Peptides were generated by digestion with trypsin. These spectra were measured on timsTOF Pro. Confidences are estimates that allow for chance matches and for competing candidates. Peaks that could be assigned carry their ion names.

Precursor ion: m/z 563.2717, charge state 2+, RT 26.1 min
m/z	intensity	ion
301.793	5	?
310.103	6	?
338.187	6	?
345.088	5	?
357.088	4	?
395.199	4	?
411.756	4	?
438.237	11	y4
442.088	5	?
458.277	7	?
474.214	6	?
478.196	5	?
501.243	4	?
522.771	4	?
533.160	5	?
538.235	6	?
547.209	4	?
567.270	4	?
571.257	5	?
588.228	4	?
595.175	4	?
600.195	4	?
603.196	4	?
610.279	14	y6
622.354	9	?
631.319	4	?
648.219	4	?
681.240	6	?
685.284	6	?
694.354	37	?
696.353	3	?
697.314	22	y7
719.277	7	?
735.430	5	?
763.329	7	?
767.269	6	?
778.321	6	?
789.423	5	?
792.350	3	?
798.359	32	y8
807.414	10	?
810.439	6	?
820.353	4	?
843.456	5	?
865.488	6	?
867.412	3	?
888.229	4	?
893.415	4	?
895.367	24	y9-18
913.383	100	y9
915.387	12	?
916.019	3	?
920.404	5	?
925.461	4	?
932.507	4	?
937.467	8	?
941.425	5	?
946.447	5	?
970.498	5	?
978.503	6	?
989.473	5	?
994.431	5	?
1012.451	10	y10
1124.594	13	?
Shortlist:
* LVDTSGDGFSK (99%)
Calculated monoisotopic mass: 1124.5350 Da; Precursor error: -5.4 ppm; Matched intensity: 39%; Observed mass: 1124.529 Da; Residues the ladder does not order: G6-D7, G8-K11